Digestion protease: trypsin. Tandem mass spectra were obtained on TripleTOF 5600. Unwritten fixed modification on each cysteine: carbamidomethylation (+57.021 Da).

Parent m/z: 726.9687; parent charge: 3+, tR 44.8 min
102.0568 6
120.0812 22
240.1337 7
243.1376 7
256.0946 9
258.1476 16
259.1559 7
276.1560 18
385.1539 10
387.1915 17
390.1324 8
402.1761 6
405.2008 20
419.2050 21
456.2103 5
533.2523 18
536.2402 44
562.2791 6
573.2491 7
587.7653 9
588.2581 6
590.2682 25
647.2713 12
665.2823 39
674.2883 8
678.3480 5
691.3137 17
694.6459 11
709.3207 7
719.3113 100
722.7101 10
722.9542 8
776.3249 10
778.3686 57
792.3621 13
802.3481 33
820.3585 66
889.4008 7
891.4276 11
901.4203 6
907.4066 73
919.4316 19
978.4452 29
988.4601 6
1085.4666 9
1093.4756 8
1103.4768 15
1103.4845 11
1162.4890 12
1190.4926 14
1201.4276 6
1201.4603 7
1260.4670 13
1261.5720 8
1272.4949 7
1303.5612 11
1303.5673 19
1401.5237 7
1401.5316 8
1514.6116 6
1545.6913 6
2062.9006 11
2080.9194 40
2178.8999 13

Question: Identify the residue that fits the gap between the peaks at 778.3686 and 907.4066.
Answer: The gap amounts to 129.0380; the matching residue is glutamate (E) at residue mass 129.0426.

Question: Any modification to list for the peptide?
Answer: Yes. Reportable: phosphorylation on S9.

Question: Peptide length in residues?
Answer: It has 18 residues.

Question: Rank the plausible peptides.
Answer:
  RFDNGETVS(ph)DAELEMEEK	0.99

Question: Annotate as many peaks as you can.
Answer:
y_2	276.1560
y_3	405.2008
y_4	536.2402
y_5	665.2823
y_6	778.3686
y_7	907.4066
y_8	978.4452
y_9	1093.4756
y_10	1260.4670
b_3	419.2050
b_4	533.2523
b_5	590.2682
b_6	719.3113
b_7	820.3585
b_8	919.4316
b_10	1201.4603
b_11	1272.4949
b_12	1401.5316
b_13	1514.6116
y_2-H2O	258.1476
y_3-H2O	387.1915
y_5-H2O	647.2713
y_7-H2O	889.4008
y_10-H3PO4	1162.4890
y_11-H3PO4	1261.5720
b_3-NH3	402.1761
b_5-NH3	573.2491
b_7-H2O	802.3481
b_8-H2O	901.4203
b_9-H3PO4	988.4601
b_10-H3PO4	1103.4768
b_11-H3PO4²⁺	587.7653
b_12-H3PO4	1303.5612
b_14-H3PO4	1545.6913
a_6	691.3137
a_7	792.3621
a_8	891.4276
precursor	2178.8999
EME internal	390.1324
imm E	102.0568
imm F	120.0812

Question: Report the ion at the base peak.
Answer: m/z 719.3113 is b_6: the first 6 residues (RFDNGE), charge 1+.

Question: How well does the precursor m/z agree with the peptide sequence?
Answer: +0.9 ppm, based on a calculated m/z of 726.9681.

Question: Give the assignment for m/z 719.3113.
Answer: The m/z 719.3113 peak is b_6, meaning the first 6 residues (RFDNGE), charge 1+.

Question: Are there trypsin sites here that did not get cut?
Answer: Missed cleavage count: 1; located after R1.